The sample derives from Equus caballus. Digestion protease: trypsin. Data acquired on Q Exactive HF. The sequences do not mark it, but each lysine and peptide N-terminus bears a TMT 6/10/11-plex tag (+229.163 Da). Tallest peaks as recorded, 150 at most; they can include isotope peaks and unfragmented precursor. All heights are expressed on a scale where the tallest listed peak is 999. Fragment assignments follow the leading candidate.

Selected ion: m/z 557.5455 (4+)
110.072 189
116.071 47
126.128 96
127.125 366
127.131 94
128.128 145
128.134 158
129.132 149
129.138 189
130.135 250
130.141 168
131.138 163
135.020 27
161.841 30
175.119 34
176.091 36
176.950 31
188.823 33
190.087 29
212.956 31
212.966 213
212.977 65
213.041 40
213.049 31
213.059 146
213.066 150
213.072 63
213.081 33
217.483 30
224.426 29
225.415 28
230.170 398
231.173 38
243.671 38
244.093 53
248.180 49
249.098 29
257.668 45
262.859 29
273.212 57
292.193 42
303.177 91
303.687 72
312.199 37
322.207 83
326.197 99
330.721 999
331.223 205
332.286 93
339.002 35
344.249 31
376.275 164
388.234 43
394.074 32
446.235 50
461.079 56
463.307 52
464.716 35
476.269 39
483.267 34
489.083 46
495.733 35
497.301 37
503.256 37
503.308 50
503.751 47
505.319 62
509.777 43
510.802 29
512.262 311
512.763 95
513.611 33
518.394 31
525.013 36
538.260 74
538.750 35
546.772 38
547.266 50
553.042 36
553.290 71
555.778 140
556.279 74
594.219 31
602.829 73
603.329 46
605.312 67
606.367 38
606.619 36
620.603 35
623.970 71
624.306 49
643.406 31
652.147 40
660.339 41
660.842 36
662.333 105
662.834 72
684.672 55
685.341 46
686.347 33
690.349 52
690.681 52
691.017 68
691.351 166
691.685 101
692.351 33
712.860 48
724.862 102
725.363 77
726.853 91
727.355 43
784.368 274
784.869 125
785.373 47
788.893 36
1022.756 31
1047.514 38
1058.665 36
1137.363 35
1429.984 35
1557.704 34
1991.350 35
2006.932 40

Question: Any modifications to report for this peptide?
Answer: None.

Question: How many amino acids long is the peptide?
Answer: It has 14 residues.

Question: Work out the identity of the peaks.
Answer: 110.072 [immonium H] | 126.128 [reporter] | 127.125 [reporter] | 127.131 [reporter] | 128.128 [reporter] | 128.134 [reporter] | 129.132 [reporter] | 129.138 [reporter] | 130.135 [reporter] | 130.141 [reporter] | 131.138 [reporter] | 230.170 [whole tag] | 231.173 [whole tag iso1] | 244.093 [int(NE)] | 257.668 [b2^2] | 322.207 [y3-NH3^2] | 326.197 [b3^2] | 330.721 [y3^2] | 331.223 [y3^2 iso1] | 376.275 [y1] | 388.234 [y4^2] | 446.235 [b5-NH3^2] | 497.301 [b2-NH3] | 503.256 [b6-H2O^2] | 503.751 [b6-NH3^2] | 509.777 [y6^2] | 512.262 [b6^2] | 512.763 [b6^2 iso1] | 546.772 [b7-H2O^2] | 547.266 [b7-NH3^2] | 553.042 [precursor-H2O^4] | 553.290 [precursor-NH3^4] | 555.778 [b7^2] | 556.279 [b7^2 iso1] | 602.829 [y8^2] | 603.329 [y8^2 iso1] | 605.312 [b8^2] | 643.406 [y3-NH3] | 660.339 [y9^2] | 660.842 [y9^2 iso1] | 662.333 [b9^2] | 662.834 [b9^2 iso1] | 724.862 [y10^2] | 725.363 [y10^2 iso1] | 726.853 [b10^2] | 727.355 [b10^2 iso1] | 784.368 [b11^2] | 784.869 [b11^2 iso1] | 785.373 [b11^2 iso2] | 788.893 [y11^2]

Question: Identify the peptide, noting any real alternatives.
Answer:
  RQHQEDSVNEDQRK - 99%

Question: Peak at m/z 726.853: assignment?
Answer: m/z 726.853, ion b10^2, the first 10 residues (RQHQEDSVNE), charge 2+.